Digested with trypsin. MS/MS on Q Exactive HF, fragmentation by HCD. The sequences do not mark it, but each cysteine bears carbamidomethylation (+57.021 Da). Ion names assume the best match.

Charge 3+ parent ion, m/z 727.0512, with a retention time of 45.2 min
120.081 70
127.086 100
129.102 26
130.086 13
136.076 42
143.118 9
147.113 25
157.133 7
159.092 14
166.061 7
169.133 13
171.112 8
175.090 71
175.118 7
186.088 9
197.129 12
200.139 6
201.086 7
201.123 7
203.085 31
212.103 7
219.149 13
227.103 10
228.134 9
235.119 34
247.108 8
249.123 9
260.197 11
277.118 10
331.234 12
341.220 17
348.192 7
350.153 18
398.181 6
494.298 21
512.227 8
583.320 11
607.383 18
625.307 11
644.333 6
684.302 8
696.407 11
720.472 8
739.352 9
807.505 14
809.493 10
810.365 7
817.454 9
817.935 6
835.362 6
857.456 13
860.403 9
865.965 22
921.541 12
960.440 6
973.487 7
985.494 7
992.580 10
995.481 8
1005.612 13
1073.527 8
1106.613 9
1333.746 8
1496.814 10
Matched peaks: 147.113 = y1+ +K; 341.220 = y3+ +PP; 171.112 = y3++; 228.134 = y4++ +N; 583.320 = y6+ +GA; 696.407 = y7+ +L; 809.493 = y8+ +I; 1005.612 = y10+ +PV; 249.123 = b2+ +TF; 835.362 = b8+; 129.102 = y1-H2O+; 130.086 = y1-NH3+; 120.081 = imm(F)
Leading candidate: TFDM[Oxidation]VGPAPELPVILGANPPK (fairly confident)
Calculated monoisotopic mass: 2178.1395 Da
Explained intensity: 24%
Bonds covered: 9 of 20
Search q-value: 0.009
Neutral mass: 2178.132 Da
Residues the ladder does not order: T1-F2, D3-A8, P9-L11, P12-V13, G16-A17